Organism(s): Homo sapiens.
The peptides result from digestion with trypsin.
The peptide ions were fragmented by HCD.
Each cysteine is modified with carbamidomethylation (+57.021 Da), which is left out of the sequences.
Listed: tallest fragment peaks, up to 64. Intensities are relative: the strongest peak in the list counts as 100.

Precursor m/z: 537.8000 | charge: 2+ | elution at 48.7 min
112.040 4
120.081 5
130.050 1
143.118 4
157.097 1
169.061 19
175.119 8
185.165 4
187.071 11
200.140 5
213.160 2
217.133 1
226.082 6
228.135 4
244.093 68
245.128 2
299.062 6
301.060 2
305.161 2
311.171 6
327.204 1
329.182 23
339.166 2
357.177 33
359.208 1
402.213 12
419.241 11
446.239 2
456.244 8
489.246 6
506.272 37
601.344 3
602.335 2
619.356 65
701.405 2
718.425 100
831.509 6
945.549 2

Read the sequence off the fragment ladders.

The neutral mass calculated from the precursor m/z 537.8000 and charge 2+ is 1073.585 Da.

y ladder as read from the C-terminus, with water plus a proton (19.018) as the base:
y1 175.119: +156.101 = R
y3 419.241: +244.122 = perhaps F + P, or L/I + M (order unknown)
y4 506.272: +87.031 = S
y5 619.356: +113.084 = L/I
y6 718.425: +99.069 = V
y7 831.509: +113.084 = L/I
y(n) 945.549: +114.040 = tentatively N, or G + G
The gap from the last y ion to the whole peptide (MH+) is 129.04, which corresponds to tentatively E

Reading from the N-terminal end, the b series starts at a proton (1.007):
b1 130.050: +129.043 = tentatively E
b2 187.071: +57.021 = G
b3 244.093: +57.022 = G
b4 357.177: +113.084 = L/I
b5 456.244: +99.067 = V

Sequence with mass gaps: [129.043 Da]GGLVLS[244.122 Da]R. L is written for L/I.

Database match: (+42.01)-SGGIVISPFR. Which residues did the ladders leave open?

(+42.01)-S weighs 129.043, for the gap of 129.043.
PF weighs 244.121, for the gap of 244.122.
The peptide's calculated mass is 1073.587 Da.

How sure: 99%
Labelled peaks:
ion	m/z
imm. F	120.08
b1	130.05
b2-H2O	169.06
y1	175.12
int IV-CO	185.17
b2	187.07
int IV	213.16
int PF-CO	217.13
b3-H2O	226.08
int GGI	228.14
b3	244.09
int PF	245.13
y2-NH3	305.16
int GGIV	327.20
a4	329.18
b4-H2O	339.17
b4	357.18
y3-NH3	402.21
y3	419.24
b5	456.24
y4-NH3	489.25
y4	506.27
y5-H2O	601.34
y5-NH3	602.34
y5	619.36
y6	718.43
y7	831.51
y9	945.55